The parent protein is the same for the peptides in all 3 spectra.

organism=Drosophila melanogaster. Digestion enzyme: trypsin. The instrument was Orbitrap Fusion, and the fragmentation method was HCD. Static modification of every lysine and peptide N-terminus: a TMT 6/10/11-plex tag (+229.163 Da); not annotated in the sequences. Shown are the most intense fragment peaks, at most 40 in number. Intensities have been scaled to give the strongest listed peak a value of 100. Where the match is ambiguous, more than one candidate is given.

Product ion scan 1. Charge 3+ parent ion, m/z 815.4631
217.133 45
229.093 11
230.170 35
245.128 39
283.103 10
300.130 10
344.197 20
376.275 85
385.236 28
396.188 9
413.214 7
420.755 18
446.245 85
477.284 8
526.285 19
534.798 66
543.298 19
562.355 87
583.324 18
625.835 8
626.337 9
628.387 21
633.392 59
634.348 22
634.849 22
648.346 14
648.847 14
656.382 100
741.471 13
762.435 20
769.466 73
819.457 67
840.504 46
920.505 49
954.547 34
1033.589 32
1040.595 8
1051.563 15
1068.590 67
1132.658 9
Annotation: 376.275 is y1 | 562.355 is y2 | 633.392 is y3 | 762.435 is y4 | 819.457 is y5 | 920.505 is y6 | 1033.589 is y7 | 1132.658 is y8 | 446.245 is b2 | 543.298 is b3 | 656.382 is b4 | 769.466 is b5 | 840.504 is b6 | 954.547 is b7 | 1068.590 is b8 | 1051.563 is b8-NH3 | 628.387 is a4 | 741.471 is a5 | 1040.595 is a8 | 217.133 is internal-PF-CO | 229.093 is internal-NN | 245.128 is internal-PF | 300.130 is internal-ANN | 344.197 is internal-PFV | 413.214 is internal-LANN | 230.170 is whole tag
Best hit: TDPILANNPFVLTGEAWK
ID confidence: 90%

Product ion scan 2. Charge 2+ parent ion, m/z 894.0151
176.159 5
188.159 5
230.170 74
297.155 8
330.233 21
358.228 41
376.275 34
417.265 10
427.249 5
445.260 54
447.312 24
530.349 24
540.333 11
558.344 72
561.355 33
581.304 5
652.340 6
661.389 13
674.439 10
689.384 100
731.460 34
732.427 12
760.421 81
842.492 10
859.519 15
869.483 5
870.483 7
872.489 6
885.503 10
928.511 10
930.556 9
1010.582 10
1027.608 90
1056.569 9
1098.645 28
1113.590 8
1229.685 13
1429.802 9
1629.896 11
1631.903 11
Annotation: 376.275 is y1 | 447.312 is y2 | 561.355 is y3 | 674.439 is y4 | 731.460 is y5 | 859.519 is y6 | 930.556 is y7 | 1027.608 is y8 | 1098.645 is y9 | 1229.685 is y10 | 1429.802 is y12 | 358.228 is b1 | 445.260 is b2 | 558.344 is b3 | 689.384 is b4 | 760.421 is b5 | 928.511 is b7 | 1056.569 is b8 | 1113.590 is b9 | 842.492 is y6-NH3 | 1010.582 is y8-NH3 | 427.249 is b2-H2O | 540.333 is b3-H2O | 330.233 is a1 | 417.265 is a2 | 530.349 is a3 | 661.389 is a4 | 732.427 is a5 | 885.503 is p-NH3²⁺ | 297.155 is internal-PAQ | 581.304 is internal-PAQGLN | 230.170 is whole tag
Best hit: QSLMAPAQGLNAK
ID confidence: 99%

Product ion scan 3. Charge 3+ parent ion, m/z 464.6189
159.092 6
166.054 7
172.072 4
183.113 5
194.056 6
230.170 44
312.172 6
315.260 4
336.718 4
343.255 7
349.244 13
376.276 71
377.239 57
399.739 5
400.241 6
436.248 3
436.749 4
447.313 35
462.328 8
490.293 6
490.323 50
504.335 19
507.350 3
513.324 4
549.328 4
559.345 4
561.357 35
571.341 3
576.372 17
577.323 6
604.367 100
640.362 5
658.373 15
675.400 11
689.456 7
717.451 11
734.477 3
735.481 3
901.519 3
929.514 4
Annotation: 376.276 is y1 | 447.313 is y2 | 504.335 is y3 | 561.357 is y4 | 675.400 is y5 | 377.239 is b1 | 490.323 is b2 | 604.367 is b3 | 717.451 is b4 | 658.373 is y5-NH3 | 349.244 is a1 | 462.328 is a2 | 576.372 is a3 | 689.456 is a4 | 172.072 is internal-NG | 230.170 is whole tag
Best hit: FLNINGGAK
ID confidence: 99%

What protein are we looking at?
Probable cytochrome P450 28d1 (Cyp28d1, Q9VMT5).

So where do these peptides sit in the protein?
TDPILANNPFVLTGEAWK (116-133), QSLMAPAQGLNAK (169-181), FLNINGGAK (420-428).

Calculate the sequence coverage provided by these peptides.
8% of the sequence (40 out of 502 residues).